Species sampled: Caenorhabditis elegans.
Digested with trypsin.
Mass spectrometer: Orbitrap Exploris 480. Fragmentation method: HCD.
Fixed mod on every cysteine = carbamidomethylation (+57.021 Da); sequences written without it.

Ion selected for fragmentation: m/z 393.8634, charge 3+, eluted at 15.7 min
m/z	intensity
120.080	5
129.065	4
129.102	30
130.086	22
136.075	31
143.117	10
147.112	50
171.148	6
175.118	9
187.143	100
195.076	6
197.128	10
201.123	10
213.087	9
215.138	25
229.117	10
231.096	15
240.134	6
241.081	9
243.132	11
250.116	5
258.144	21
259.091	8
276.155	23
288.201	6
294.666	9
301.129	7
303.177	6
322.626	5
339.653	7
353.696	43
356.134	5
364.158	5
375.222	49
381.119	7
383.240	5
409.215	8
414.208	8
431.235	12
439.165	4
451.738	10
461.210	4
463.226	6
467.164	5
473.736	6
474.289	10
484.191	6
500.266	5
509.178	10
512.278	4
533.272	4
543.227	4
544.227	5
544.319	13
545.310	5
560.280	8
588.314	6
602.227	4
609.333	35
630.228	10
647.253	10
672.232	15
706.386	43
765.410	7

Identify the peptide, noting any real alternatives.
  NYHQYVVEK	0.99

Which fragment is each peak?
{"y1": 147.11, "y3": 375.22, "imm Y": 136.08, "y1-H2O": 129.10, "y2": 276.16, "y1-NH3": 130.09, "y2-H2O": 258.14, "y4": 474.29, "y7++": 451.74, "y6": 765.41, "a2": 250.12, "b4": 543.23, "y8++": 533.27}